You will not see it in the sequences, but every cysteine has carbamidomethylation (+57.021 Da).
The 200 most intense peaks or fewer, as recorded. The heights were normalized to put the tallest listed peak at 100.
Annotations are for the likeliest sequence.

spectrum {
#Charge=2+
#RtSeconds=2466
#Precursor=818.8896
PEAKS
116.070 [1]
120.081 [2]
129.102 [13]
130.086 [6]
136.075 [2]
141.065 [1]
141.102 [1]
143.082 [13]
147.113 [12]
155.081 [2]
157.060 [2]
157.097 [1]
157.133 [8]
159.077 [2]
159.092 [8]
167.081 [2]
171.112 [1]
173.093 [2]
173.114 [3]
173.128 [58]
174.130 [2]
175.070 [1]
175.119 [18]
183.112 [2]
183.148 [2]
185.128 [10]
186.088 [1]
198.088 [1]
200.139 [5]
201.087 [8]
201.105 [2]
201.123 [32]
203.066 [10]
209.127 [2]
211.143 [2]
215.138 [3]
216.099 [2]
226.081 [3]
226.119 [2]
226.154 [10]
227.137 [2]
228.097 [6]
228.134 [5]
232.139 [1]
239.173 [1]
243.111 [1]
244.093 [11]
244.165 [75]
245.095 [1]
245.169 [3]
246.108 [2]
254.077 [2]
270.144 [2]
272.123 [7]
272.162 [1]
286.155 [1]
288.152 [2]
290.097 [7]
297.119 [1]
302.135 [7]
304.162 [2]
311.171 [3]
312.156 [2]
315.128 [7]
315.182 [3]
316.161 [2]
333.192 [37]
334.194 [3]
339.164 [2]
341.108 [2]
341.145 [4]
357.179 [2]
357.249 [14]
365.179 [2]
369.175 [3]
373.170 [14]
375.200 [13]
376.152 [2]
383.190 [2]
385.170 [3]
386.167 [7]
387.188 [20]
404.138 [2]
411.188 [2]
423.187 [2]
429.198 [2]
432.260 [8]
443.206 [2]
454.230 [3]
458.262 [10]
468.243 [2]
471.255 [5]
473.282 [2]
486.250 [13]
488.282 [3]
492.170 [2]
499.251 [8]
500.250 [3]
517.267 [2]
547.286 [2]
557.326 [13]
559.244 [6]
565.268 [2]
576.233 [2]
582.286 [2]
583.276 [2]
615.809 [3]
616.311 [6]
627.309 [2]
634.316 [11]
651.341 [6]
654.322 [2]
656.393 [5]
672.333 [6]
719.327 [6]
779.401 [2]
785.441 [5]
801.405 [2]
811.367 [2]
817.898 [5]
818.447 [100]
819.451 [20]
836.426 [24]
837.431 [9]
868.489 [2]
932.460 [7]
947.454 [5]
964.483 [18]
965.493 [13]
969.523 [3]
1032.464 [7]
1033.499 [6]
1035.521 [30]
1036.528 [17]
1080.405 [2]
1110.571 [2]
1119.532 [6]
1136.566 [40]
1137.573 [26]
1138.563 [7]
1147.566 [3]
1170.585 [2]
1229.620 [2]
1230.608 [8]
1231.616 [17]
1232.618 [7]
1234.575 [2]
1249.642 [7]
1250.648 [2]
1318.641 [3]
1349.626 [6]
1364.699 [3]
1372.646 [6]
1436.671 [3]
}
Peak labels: y(1) +K (147.11); y(2) +P (244.17); y(3) +I (357.25); y(5) +AE (557.33); y(6) +V (656.39); y(7) +E (785.44); y(8) +M[Oxidation] (932.46); y(9)²⁺ +T (517.27); y(10) +N (1147.57); y(11) +S (1234.58); y(12) +D (1349.63); y(13) +S (1436.67); b(2) +SL (201.12); b(3) +S (288.15); y(1)-H2O (129.10); y(1)-NH3 (130.09); y(2)-H2O (226.15); y(2)-NH3 (227.14); y(9)-CH4SO (969.52); b(2)-H2O (183.11); b(3)-H2O (270.14); b(4)-H2O (385.17); a(2) (173.13); internal SDS (290.10); internal M[Oxidation]EV (376.15); internal SDSN (404.14); internal EVAE (429.20); a(2) iso1 (174.13); y(2) iso1 (245.17)
Possible identities:
1. SLSDSNTM[Oxidation]EVAEIPK (0.99)
Modified residues: oxidation on M8 | Elemental formula: C67H113N17O28S | Calculated monoisotopic mass: 1635.7662 Da | Matched intensity: 27% | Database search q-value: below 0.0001 | Neutral mass: 1635.765 Da

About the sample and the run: Sample origin: Phaeocystis antarctica. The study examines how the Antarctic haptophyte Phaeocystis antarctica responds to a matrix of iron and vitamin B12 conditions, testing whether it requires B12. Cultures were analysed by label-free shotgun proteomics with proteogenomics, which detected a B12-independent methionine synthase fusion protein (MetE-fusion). Digestion protease: trypsin. Measured on Q Exactive.